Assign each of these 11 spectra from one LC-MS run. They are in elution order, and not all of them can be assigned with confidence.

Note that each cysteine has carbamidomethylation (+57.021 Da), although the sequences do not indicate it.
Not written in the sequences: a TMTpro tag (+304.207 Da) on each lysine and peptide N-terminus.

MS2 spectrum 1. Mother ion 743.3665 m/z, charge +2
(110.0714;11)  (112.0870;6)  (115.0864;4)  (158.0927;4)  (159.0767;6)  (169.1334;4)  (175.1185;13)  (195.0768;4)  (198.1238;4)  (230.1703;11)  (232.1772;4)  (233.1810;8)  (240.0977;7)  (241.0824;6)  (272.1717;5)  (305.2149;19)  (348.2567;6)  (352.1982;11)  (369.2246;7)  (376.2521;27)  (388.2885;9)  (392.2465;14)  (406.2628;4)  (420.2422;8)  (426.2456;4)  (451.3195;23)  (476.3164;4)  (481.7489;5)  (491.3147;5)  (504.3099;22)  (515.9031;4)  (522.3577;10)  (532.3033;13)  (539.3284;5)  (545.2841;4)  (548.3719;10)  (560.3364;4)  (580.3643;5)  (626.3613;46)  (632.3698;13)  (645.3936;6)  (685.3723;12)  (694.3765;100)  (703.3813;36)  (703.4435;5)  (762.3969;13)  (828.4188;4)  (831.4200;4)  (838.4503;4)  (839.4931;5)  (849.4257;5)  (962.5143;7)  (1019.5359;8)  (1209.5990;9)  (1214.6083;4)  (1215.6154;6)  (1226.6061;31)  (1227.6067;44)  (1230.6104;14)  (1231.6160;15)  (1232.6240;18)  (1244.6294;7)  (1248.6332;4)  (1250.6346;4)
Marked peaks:
imm R-NH3 112.0870
y1-NH3 158.0927
y1 175.1185
y2 272.1717
tag ion 305.2149
y3-NH3 352.1982
y3 369.2246
b1 392.2465
y4 426.2456
b2 491.3147
y5 539.3284
b3-H3PO4 560.3364
y6 626.3613
parent-H3PO4(2+) 694.3765
b5-H3PO4 762.3969
y8 828.4188
b6-H3PO4 849.4257
b7-H3PO4 962.5143
b8-H3PO4 1019.5359
ID: SVS(+79.97)SDSLGPPR (confidence 98%)
Monoisotopic mass: 1484.7197 Da; Backbone bonds with an ion: 9 of 10; Source protein: Calmodulin-regulated spectrin-associated protein 3 (CAMSAP3, Q9P1Y5); Residues: 429-439

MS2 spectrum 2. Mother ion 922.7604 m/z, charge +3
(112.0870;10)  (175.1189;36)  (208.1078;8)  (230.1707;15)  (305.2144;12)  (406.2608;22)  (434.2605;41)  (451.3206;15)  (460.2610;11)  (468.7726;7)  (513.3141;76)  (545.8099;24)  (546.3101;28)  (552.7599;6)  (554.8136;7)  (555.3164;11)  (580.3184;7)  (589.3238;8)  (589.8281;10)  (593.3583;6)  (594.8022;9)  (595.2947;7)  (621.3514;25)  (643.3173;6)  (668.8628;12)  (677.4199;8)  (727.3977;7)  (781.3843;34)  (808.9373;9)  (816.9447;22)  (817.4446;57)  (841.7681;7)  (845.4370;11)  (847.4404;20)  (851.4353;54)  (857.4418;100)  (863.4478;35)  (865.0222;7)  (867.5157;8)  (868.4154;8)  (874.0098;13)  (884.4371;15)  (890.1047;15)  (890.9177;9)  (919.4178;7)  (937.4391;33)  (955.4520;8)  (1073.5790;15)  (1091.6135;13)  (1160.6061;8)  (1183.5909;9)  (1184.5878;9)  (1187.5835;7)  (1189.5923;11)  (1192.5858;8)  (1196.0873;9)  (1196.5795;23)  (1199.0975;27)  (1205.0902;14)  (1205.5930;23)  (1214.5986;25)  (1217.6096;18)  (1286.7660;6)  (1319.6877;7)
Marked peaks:
imm R-NH3 112.0870
y1 175.1189
tag ion 305.2144
b1 406.2608
y7(2+) 434.2605
y8-H3PO4(2+) 468.7726
y4 513.3141
y10-H3PO4(2+) 545.8099
y10-H3PO4(2+) M+1 546.3101
int. PTRPQ 580.3184
y11-H3PO4(2+) 589.3238
y11-H3PO4(2+) M+1 589.8281
a3 593.3583
y10(2+) 594.8022
b3 621.3514
b4 781.3843
y16-H3PO4(2+) 816.9447
y16-H3PO4(2+) M+1 817.4446
y7 867.5157
b5 868.4154
b6-H3PO4 937.4391
ID: TSQCSS(+79.97)PSLSASPGS(+79.97)PTRPQIR selected as M+1 (confidence 75%); or TSQCSSPS(+79.97)LSASPGS(+79.97)PTRPQIR selected as M+1 (confidence 5%); or TSQCSSPSLSAS(+79.97)PGS(+79.97)PTRPQIR selected as M+1 (confidence 5%); or TSQCSSPSLS(+79.97)ASPGS(+79.97)PTRPQIR selected as M+1 (confidence 5%)
The peaks do not settle the modification site.
Source protein: Zinc finger E-box-binding homeobox 1 (ZEB1, P37275); Residues: 308-329

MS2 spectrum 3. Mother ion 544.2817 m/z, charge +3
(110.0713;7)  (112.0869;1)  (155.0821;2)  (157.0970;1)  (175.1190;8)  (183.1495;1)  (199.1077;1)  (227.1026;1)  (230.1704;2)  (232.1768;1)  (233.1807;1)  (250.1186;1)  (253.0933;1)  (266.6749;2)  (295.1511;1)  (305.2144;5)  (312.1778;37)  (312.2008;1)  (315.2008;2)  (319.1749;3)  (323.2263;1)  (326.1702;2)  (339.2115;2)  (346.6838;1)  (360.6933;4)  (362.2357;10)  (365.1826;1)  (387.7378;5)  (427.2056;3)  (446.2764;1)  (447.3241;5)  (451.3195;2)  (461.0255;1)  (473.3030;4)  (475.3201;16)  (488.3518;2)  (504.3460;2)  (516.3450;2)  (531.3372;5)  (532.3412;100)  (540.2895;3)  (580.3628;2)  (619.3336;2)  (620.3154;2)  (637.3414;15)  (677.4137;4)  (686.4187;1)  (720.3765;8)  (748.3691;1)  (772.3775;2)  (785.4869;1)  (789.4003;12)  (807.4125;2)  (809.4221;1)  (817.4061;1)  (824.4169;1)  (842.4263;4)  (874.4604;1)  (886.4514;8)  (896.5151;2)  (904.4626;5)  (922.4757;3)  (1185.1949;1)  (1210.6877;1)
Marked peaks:
imm H 110.0713
imm R-NH3 112.0869
int. GP 155.0821
y1 175.1190
int. DH 253.0933
y2-NH3 295.1511
tag ion 305.2144
y2 312.1778
y5(2+) 319.1749
int. PLD 326.1702
y6-H3PO4(2+) 360.6933
b1 362.2357
y3 427.2056
a2 447.3241
b2 475.3201
a3 504.3460
b3 532.3412
y4 540.2895
y5-H2O 619.3336
y5-NH3 620.3154
y5 637.3414
y6-H3PO4 720.3765
y7-H3PO4 807.4125
b7-H3PO4 896.5151
y8-H3PO4 904.4626
ID: GLGPPST(+79.97)PLDHR (confidence 98%)
Monoisotopic mass: 1629.8201 Da; Backbone bonds with an ion: 8 of 11; Source protein: Semaphorin-4B (SEMA4B, Q9NPR2); Residues: 774-785

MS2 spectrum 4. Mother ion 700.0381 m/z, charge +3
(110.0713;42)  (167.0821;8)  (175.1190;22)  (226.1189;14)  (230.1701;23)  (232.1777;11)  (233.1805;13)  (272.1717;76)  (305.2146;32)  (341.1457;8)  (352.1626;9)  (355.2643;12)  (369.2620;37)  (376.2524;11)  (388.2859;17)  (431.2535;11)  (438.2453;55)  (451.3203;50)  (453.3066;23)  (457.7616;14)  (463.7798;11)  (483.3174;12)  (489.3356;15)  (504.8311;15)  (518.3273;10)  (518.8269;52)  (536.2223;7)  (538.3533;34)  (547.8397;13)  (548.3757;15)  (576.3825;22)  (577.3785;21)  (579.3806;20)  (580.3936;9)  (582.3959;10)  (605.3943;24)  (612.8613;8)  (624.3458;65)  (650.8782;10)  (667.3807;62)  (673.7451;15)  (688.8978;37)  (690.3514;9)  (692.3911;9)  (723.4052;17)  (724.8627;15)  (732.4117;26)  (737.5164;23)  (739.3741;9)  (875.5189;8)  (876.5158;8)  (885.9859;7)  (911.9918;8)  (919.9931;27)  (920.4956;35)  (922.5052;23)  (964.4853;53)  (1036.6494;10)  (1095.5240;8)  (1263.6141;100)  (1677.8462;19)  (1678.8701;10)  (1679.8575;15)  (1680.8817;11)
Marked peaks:
y1 175.1190
int. PQ 226.1189
y2 272.1717
tag ion 305.2146
int. PQD 341.1457
b1(2+) 369.2620
y4-H3PO4 438.2453
b3(2+) 453.3066
b4(2+) 518.8269
y4 536.2223
y6-H3PO4 624.3458
parent-H3PO4(3+) 667.3807
b7(2+) 688.8978
b8-H2O(2+) 723.4052
b8(2+) 732.4117
b1 737.5164
y7-H3PO4 739.3741
y9-H3PO4 964.4853
b4 1036.6494
y10-H3PO4 1095.5240
y12-H3PO4 1263.6141
ID: KPAMPQDSVPS(+79.97)PR (confidence 99%)
Monoisotopic mass: 2097.0939 Da; Backbone bonds with an ion: 8 of 12; Source protein: ATP-citrate synthase (ACLY, P53396); Residues: 471-483

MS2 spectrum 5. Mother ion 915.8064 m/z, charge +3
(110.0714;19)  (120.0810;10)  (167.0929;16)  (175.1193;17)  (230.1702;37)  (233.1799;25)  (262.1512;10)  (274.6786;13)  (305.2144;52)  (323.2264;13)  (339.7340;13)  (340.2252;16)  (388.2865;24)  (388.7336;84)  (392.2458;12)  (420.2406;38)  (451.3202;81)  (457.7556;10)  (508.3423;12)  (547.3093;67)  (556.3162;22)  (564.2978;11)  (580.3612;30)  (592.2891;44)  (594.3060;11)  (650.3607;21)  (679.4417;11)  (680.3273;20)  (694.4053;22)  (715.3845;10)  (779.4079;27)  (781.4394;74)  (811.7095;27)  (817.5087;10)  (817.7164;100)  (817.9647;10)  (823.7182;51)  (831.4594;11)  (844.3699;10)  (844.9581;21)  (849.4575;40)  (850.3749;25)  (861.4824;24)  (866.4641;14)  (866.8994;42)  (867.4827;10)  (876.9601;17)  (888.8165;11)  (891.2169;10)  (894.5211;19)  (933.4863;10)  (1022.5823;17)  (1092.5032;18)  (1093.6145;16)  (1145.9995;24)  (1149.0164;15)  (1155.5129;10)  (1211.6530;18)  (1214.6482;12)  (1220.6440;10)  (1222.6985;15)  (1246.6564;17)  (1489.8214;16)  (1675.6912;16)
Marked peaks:
tag ion 305.2144
a1 392.2458
b1 420.2406
y1 451.3202
b5-H3PO4(2+) 547.3093
a3 564.2978
y2 580.3612
b3 592.2891
y3 694.4053
y4 781.4394
b11-H3PO4(2+) 876.9601
y5 894.5211
y6 1022.5823
b5-H3PO4 1093.6145
y8 1222.6985
y11-CH4SO 1489.8214
ID: DGDKS(+79.97)PM(+15.99)SSLQISNEK selected as M+1 (confidence 90%); or DGDKSPM(+15.99)S(+79.97)SLQISNEK selected as M+1 (confidence 5%)
The peaks do not settle the modification site.
Monoisotopic mass: 2743.3921 Da; Backbone bonds with an ion: 9 of 15; Source protein: Death domain-associated protein 6 (DAXX, Q9UER7); Residues: 491-506

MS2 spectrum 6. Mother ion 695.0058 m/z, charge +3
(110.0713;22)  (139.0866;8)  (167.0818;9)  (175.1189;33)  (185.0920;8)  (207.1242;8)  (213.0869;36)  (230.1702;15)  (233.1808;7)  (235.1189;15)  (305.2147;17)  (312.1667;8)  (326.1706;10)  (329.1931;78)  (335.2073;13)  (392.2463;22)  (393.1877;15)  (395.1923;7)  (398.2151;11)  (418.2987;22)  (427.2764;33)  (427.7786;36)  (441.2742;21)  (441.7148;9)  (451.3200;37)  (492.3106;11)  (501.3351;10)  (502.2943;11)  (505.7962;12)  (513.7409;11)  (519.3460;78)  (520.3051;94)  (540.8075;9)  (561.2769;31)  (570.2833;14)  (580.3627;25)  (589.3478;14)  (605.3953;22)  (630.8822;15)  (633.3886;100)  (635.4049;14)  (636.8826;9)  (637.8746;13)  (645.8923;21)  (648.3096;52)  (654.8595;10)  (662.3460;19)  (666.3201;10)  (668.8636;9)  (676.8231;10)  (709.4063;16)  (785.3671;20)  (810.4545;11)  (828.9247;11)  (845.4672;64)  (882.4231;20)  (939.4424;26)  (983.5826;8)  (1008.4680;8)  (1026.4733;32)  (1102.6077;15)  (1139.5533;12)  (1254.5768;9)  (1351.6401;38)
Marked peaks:
imm H 110.0713
y1 175.1189
int. PD-CO 185.0920
int. PH-CO 207.1242
int. PD 213.0869
int. PH 235.1189
tag ion 305.2147
y3-NH3 312.1667
int. LPD 326.1706
y3 329.1931
b1 392.2463
y7-H3PO4(2+) 393.1877
y4-H3PO4 398.2151
y8-H3PO4(2+) 441.7148
a2 492.3106
b2-H2O 502.2943
y10-H3PO4(2+) 513.7409
b2 520.3051
y5-H3PO4 561.2769
y11-H3PO4(2+) 570.2833
a3 605.3953
b3 633.3886
y6-H3PO4 648.3096
b10(2+) 668.8636
y7-H3PO4 785.3671
b5 845.4672
y8-H3PO4 882.4231
y9-H3PO4 939.4424
y10-H3PO4 1026.4733
b8 1102.6077
y11-H3PO4 1139.5533
y12-H3PO4 1254.5768
y13-H3PO4 1351.6401
ID: SQLPDLSGPHSYS(+79.97)PGR selected as M+1 (confidence 90%)
Monoisotopic mass: 2080.9904 Da; Backbone bonds with an ion: 8 of 15; Source protein: Ankyrin repeat and LEM domain-containing protein 2 (ANKLE2, Q86XL3); Residues: 884-899

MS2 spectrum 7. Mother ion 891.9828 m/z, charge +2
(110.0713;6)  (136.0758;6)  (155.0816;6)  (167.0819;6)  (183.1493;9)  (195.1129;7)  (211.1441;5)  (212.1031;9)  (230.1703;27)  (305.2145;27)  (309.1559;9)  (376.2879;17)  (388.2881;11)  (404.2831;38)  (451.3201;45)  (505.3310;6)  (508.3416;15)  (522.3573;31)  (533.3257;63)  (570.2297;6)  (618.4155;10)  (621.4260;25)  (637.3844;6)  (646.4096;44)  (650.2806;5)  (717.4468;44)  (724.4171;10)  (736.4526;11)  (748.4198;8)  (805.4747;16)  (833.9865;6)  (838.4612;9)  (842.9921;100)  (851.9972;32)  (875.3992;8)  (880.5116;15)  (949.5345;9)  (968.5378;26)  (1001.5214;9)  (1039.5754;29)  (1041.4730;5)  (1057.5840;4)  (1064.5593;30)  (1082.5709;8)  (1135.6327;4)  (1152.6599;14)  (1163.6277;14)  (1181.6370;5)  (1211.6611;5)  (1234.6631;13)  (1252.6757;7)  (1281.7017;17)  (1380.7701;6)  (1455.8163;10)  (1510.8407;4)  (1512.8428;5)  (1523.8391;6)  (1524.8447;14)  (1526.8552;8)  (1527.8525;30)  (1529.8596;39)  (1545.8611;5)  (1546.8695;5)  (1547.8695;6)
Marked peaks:
imm Y 136.0758
tag ion 305.2145
a1 376.2879
b1 404.2831
y1 451.3201
a2 505.3310
y2 522.3573
b2 533.3257
a3 618.4155
y3 621.4260
b3 646.4096
b4 717.4468
y4 736.4526
y5-H3PO4 805.4747
parent-H3PO4(2+) 842.9921
b5 880.5116
b6-H3PO4 949.5345
y6-H3PO4 968.5378
y7-H3PO4 1039.5754
b7-H3PO4 1064.5593
y8-H3PO4 1152.6599
b8-H3PO4 1163.6277
b9-H3PO4 1234.6631
y9-H3PO4 1281.7017
ID: VEIAYS(+79.97)DVAK (confidence 99%)
Monoisotopic mass: 1781.9462 Da; Backbone bonds with an ion: 9 of 9; Source protein: Chloride intracellular channel protein 4 (CLIC4, Q9Y696); Residues: 240-249

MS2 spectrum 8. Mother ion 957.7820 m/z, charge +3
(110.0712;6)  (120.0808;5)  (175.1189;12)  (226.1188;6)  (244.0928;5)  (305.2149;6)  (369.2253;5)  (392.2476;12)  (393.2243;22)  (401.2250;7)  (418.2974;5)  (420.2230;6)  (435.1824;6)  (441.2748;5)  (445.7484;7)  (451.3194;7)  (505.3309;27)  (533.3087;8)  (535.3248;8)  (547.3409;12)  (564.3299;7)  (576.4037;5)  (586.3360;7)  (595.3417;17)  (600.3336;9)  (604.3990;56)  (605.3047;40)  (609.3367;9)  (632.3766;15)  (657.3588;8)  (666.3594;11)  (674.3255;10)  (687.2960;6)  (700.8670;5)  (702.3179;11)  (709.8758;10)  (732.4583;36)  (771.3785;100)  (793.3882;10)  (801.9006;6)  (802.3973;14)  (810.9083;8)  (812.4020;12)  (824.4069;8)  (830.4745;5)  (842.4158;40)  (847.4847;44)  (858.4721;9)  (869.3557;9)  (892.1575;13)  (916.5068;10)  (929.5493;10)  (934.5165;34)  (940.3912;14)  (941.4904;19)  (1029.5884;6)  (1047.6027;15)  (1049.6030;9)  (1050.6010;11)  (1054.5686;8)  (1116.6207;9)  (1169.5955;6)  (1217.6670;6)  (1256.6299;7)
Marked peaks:
imm F 120.0808
y1 175.1189
int. QD 244.0928
tag ion 305.2149
b1 392.2476
y3 393.2243
y7(2+) 435.1824
b2 505.3309
a3 576.4037
b3 604.3990
y5 605.3047
y6-H3PO4 674.3255
b4 732.4583
y7-H3PO4 771.3785
y8-H3PO4 842.4158
b5 847.4847
y7 869.3557
b6-H2O 916.5068
b6 934.5165
y8 940.3912
y9-H3PO4 941.4904
b7-H2O 1029.5884
b7 1047.6027
y10-H3PO4 1054.5686
b8-H3PO4 1116.6207
y11-H3PO4 1169.5955
b9-H3PO4 1217.6670
y12-H3PO4 1256.6299
ID: SLVQDSLS(+79.97)TNSSDLVAPS(+79.97)PDAFR selected as M+1 (confidence 65%); or SLVQDSLST(+79.97)NSSDLVAPS(+79.97)PDAFR selected as M+1 (confidence 30%)
The peaks do not settle the modification site.
Source protein: TP53-binding protein 1 (TP53BP1, Q12888); Residues: 349-371

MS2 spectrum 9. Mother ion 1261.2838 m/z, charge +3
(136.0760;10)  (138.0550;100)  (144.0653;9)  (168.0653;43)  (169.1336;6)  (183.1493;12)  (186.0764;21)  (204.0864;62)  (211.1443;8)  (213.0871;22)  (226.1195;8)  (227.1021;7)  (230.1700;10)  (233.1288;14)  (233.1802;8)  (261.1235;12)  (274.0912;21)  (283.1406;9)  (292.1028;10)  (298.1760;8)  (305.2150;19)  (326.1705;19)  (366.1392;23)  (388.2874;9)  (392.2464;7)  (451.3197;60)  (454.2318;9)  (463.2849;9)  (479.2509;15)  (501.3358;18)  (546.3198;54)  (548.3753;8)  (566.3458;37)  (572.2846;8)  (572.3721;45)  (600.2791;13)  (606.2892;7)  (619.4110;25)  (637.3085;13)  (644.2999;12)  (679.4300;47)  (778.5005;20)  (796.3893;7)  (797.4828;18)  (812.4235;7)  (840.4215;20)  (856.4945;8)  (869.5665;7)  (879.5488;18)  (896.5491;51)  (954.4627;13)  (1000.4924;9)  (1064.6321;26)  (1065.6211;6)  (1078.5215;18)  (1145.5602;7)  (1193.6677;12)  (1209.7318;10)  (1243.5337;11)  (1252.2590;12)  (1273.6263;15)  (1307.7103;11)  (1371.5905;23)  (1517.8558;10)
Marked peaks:
tag ion 305.2150
int. PDI 326.1705
b1 392.2464
y1 451.3197
int. QPDI 454.2318
b2 463.2849
b3-H3PO4 546.3198
y2 566.3458
b3 644.2999
y3 679.4300
y4 778.5005
a5 812.4235
b5 840.4215
b6-H3PO4 856.4945
y5 879.5488
b6 954.4627
y7 1064.6321
b8-H3PO4 1145.5602
y8 1193.6677
b8 1243.5337
b9-H3PO4 1273.6263
y9 1307.7103
b9 1371.5905
y11 1517.8558
ID: SAT(+79.97)PVNCEQPDILVSST(+79.97)PINEGQTVLDK selected as M+1 (confidence 45%); or SAT(+79.97)PVNCEQPDILVS(+79.97)STPINEGQTVLDK selected as M+1 (confidence 30%); or SAT(+79.97)PVNCEQPDILVSS(+79.97)TPINEGQTVLDK selected as M+1 (confidence 20%)
The peaks do not settle the modification site.
Source protein: TATA element modulatory factor (TMF1, P82094); Residues: 399-426

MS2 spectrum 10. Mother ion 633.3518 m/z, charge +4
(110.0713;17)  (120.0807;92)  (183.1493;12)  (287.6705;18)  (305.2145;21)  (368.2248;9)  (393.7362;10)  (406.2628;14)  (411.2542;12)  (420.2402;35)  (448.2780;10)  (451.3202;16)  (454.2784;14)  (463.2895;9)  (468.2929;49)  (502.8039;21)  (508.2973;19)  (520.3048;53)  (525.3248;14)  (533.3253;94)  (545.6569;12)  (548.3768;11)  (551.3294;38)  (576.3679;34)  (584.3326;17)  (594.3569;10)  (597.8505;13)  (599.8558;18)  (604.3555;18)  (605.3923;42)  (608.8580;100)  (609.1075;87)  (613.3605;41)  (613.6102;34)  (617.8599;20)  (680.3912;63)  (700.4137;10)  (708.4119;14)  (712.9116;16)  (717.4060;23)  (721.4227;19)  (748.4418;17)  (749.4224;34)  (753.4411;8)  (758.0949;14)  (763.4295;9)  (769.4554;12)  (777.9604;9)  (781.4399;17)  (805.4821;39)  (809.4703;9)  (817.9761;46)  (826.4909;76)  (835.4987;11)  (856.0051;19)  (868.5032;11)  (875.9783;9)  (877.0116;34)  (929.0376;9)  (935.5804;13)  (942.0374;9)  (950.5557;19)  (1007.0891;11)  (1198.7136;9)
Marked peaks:
imm F 120.0807
tag ion 305.2145
b1 420.2402
int. PLSR 454.2784
y8(2+) 468.2929
y9-H3PO4(2+) 502.8039
y4-NH3 508.2973
y4 525.3248
b2 533.3253
y10-H3PO4(2+) 551.3294
y11-H3PO4(2+) 599.8558
parent-H3PO4(4+) 608.8580
parent-H3PO4(4+) M+1 609.1075
b8(2+) 617.8599
b3 680.3912
y6-NH3 708.4119
y13-H3PO4(2+) 721.4227
b11-H3PO4(2+) 749.4224
a4 753.4411
b4-H2O 763.4295
y14-H3PO4(2+) 777.9604
b4 781.4399
y15-H3PO4(2+) 826.4909
y16-H3PO4(2+) 877.0116
y8 935.5804
y17-H3PO4(2+) 950.5557
y18-H3PO4(2+) 1007.0891
y11-H3PO4 1198.7136
ID: DLFTPLSRPPS(+79.97)PLSLPRPR (confidence 95%)
Monoisotopic mass: 2529.3793 Da; Backbone bonds with an ion: 7 of 18; Source protein: Pleckstrin homology domain-containing family A member 4 (PLEKHA4, Q9H4M7); Residues: 231-249

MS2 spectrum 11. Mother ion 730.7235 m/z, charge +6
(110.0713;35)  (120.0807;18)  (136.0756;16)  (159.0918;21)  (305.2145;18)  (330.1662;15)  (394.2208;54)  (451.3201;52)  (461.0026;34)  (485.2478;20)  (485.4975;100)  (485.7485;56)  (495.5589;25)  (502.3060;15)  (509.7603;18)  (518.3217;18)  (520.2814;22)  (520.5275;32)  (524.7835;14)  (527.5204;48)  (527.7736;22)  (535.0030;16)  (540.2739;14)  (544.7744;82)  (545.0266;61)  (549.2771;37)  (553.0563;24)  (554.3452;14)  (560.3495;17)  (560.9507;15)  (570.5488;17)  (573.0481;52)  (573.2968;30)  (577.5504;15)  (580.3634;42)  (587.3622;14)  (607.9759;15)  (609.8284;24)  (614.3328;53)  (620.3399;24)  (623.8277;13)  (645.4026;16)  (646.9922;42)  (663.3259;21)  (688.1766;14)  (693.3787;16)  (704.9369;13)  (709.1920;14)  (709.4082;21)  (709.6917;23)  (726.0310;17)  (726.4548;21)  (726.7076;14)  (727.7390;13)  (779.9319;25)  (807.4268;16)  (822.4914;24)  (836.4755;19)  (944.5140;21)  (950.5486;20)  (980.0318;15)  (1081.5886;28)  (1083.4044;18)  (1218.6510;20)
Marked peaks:
imm H 110.0713
tag ion 305.2145
int. SEL 330.1662
b4-H3PO4(2+) 394.2208
y1 451.3201
y2 580.3634
y7(2+) 609.8284
b11(3+) 646.9922
y3 709.4082
y10(2+) 779.9319
b16(3+) 807.4268
y4 822.4914
y11(2+) 836.4755
y13(2+) 944.5140
y5 950.5486
y14(2+) 980.0318
y6 1081.5886
y7 1218.6510
ID: REQS(+79.97)PSQHGKDPASLLASELVQLHMQLEEK selected as M+1 (confidence 85%)
Monoisotopic mass: 4377.2974 Da; Backbone bonds with an ion: 12 of 29; Source protein: Calmodulin-regulated spectrin-associated protein 1 (CAMSAP1, Q5T5Y3); Residues: 859-888

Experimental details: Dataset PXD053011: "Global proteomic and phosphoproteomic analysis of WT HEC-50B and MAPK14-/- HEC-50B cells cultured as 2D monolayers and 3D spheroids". Material from Homo sapiens was analysed. Sample details: strain: HEC-50B; material: cells; time: 12 days culture; extract: phosphopeptides (Fe-NTA enrichment); mixed conditions: wild type and MAPK14 knockout, 2D monolayer and 3D spheroid; fraction: 1. Digestion was done with trypsin. Precursors were fragmented using HCD; instrument: Orbitrap Exploris 480.